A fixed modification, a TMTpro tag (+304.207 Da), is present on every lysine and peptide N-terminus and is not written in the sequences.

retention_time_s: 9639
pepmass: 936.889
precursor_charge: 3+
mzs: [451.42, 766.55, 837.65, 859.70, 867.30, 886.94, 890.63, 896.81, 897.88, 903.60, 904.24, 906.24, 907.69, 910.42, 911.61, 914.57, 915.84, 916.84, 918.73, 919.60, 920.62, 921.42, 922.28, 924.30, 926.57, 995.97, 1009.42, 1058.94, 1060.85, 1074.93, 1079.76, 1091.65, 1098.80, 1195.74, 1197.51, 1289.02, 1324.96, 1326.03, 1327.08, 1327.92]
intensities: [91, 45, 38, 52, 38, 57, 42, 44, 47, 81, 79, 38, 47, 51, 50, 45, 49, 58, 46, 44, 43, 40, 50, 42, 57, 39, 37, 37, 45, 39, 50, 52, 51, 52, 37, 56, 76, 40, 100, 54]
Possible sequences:
1. ALAMTALDVIFKPELLEGIR (60%)
Measured neutral mass: 2807.645 Da
Fragment annotation: y8 = 926.57; y12++ = 859.70; y15++ = 1009.42; b8 = 1091.65

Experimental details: Sample organism: Homo sapiens. Proteolysis was carried out with trypsin. Instrument: Orbitrap Fusion Lumos (fragmentation by CID). Expect fragment mass errors of up to 0.5 m/z.